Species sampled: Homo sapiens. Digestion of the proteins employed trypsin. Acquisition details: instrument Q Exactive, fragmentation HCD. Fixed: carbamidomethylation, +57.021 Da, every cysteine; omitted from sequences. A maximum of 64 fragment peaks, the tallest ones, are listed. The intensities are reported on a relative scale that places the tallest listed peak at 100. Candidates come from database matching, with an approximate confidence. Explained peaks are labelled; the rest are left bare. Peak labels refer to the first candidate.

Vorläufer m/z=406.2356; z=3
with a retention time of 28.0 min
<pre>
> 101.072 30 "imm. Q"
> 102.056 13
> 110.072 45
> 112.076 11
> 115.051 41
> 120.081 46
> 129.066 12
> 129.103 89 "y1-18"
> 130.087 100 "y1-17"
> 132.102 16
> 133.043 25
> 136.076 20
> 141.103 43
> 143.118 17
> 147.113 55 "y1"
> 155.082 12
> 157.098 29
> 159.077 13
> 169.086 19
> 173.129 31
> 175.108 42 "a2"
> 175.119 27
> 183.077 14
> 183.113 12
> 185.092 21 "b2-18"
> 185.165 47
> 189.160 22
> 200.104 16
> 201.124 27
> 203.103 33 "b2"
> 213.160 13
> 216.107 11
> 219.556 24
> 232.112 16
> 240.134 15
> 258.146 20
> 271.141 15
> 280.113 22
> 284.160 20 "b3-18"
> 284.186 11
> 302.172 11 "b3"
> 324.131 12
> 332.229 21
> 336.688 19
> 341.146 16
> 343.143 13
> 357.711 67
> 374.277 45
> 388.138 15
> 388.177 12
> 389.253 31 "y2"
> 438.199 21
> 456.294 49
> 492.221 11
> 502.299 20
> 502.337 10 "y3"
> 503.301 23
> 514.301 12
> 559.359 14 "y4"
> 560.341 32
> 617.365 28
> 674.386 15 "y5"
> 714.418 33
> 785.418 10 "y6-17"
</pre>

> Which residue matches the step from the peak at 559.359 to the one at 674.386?
For a gap of 115.027, the match is aspartate (D), with residue mass 115.027.

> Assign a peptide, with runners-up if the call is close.
#1 TTVIQDGIK(gg)K (0.99)

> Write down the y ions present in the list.
y1, y2, y3, y4 and y5.

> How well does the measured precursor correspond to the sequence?
Calculated m/z: 406.2347; error: +2.2 ppm.

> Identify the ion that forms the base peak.
The identity of the m/z 130.087 peak is y1-17: the last residue (K), charge 1+ after loss of ammonia.

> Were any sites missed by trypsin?
None were missed.